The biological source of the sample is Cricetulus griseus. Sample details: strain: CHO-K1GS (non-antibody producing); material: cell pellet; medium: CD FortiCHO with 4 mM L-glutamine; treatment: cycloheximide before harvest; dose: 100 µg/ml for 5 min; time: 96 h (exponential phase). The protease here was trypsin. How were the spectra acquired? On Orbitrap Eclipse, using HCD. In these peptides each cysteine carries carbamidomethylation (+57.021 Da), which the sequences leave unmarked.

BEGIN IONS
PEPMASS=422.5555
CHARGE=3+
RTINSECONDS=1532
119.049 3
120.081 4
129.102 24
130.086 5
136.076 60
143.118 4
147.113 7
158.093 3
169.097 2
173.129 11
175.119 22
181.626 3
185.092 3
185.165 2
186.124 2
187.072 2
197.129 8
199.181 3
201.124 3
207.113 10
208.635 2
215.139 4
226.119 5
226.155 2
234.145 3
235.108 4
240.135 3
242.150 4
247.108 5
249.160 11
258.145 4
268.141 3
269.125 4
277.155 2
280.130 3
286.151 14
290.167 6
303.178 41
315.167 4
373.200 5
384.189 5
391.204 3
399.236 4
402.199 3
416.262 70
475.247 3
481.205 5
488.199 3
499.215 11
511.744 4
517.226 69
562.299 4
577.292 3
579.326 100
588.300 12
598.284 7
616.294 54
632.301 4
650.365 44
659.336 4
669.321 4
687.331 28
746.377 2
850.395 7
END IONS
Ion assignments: 136.076 is immonium Y, 158.093 is y_1-NH3, 169.097 is b_2-NH3, 175.119 is y_1, 186.124 is b_2, 187.072 is int GE, 207.113 is int AY-CO, 208.635 is y_3(2+), 235.108 is int AY, 242.150 is int IQ, 249.160 is int YI-CO, 277.155 is int YI, 286.151 is y_2-NH3, 290.167 is y_4(2+), 303.178 is y_2, 315.167 is b_3, 384.189 is b_4-H2O, 399.236 is y_3-NH3, 402.199 is b_4, 416.262 is y_3, 499.215 is b_5-H2O, 517.226 is b_5, 562.299 is y_4-NH3, 579.326 is y_4, 588.300 is a_6, 598.284 is b_6-H2O, 616.294 is b_6, 650.365 is y_5, 659.336 is a_7, 669.321 is b_7-H2O, 687.331 is b_7, 850.395 is b_8
Potential peptides:
  KGESDVAYIQR (almost certain)
Chemical formula: C54H88N16O19
Theoretical neutral mass: 1264.6412 Da
Precursor error: +2.8 ppm
Share of listed intensity explained: 81%
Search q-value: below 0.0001
Residues the ladder does not order: K1-G2